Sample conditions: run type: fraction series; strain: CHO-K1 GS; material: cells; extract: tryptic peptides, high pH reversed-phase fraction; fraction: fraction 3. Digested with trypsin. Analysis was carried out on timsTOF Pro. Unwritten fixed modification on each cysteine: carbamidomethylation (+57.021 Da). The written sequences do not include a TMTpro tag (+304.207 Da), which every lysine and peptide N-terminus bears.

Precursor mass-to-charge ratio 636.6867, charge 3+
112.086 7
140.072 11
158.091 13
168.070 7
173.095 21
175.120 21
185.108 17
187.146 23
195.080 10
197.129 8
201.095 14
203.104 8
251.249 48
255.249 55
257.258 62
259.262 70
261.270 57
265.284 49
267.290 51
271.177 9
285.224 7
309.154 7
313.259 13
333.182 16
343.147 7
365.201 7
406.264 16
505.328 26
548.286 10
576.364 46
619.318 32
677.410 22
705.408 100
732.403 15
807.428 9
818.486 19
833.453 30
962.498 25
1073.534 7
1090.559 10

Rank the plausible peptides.
TVAEIQETLAEMIR (firm, 99%)

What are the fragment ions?
imm R-NH3 112.086, y1-NH3 158.091, y1 175.120, y2-NH3 271.177, b1 406.264, b2 505.328, y4 548.286, b3 576.364, y5 619.318, a4 677.410, b4 705.408, y6 732.403, b5 818.486, y7 833.453, y8 962.498, y9-NH3 1073.534, y9 1090.559

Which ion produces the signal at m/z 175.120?
m/z 175.120 is assigned as y1, that is, the last residue (R), charge 1+.